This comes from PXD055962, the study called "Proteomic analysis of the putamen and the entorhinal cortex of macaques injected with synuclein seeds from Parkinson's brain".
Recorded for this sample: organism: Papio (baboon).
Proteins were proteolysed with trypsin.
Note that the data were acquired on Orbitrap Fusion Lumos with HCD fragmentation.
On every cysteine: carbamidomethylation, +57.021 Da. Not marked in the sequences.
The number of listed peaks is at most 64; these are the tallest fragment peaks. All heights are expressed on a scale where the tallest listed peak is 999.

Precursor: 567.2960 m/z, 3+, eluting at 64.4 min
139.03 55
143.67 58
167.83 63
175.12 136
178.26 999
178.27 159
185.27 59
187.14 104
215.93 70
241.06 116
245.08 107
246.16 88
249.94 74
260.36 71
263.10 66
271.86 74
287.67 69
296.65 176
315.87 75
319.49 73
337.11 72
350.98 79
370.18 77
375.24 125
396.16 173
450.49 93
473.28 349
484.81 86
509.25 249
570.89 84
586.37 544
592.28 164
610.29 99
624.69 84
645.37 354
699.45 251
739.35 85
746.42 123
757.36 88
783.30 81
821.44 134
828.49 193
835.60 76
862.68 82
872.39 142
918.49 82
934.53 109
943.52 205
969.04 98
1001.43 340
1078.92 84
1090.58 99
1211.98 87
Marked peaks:
* 175.12 = y1 +R
* 246.16 = y2 +A
* 473.28 = y4 +NI
* 586.37 = y5 +I
* 699.45 = y6 +I
* 828.49 = y7 +E
* 943.52 = y8 +D
* 1090.58 = y9 +F
* 396.16 = b4
* 509.25 = b5 +I
* 610.29 = b6 +T
* 757.36 = b7 +F
* 872.39 = b8 +D
* 1001.43 = b9 +E
* 592.28 = b6-H2O
* 296.65 = b6-H2O 2+
* 739.35 = b7-H2O
* 370.18 = b7-H2O 2+
* 245.08 = int DE
* 263.10 = int FD
Call: HSGNITFDEIINIAR
Confidence: firm, 99%
Alternative assignments: nothing close
Molecular formula: C74H118N22O24
Precursor mass error: -1.6 ppm
Bond coverage: 10 of 14
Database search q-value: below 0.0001